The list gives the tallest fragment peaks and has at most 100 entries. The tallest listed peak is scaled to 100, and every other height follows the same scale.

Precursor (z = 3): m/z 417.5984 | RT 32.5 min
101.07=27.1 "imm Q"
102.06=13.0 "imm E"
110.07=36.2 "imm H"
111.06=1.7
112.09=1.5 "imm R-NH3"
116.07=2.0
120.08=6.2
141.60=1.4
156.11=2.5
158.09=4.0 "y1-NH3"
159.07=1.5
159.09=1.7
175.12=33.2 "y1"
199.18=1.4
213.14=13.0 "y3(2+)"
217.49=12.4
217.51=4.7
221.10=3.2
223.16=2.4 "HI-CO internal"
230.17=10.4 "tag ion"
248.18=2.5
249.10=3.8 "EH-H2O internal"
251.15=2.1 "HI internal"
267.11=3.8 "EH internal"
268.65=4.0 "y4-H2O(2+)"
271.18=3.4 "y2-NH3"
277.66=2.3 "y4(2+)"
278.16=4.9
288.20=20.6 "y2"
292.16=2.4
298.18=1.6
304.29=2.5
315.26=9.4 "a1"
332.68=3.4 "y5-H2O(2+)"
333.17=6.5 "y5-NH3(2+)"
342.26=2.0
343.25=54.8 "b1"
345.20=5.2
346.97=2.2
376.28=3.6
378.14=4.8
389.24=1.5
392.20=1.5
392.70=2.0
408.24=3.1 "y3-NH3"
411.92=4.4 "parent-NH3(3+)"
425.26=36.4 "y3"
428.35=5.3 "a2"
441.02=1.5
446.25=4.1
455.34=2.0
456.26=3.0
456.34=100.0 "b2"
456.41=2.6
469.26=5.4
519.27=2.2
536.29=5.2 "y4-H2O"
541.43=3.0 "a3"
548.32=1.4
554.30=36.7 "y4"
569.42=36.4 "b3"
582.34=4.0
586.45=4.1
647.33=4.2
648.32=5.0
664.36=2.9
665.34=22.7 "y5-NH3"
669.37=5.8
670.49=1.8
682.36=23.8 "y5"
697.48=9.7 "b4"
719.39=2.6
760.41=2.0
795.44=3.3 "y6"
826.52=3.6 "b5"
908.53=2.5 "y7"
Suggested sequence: [+229.1629]-ILLQEHIR
Confidence: near certain, 99%
Modifications: a TMT 6/10/11-plex tag on the N-terminus
Calculated mass: 1249.7709 Da
Precursor mass error: +1.9 ppm
Matched intensity: 81%
Bonds covered: 7 of 7
Order not shown by the fragments: none

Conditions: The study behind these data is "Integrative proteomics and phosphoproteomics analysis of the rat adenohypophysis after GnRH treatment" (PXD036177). The biological material was derived from Rattus norvegicus. Sample conditions: material: adenohypophysis; multiplexed conditions: negative control and GnRH (gonadorelin) treated. The peptides result from digestion with trypsin. Fragmentation by HCD; spectra measured on Q Exactive HF.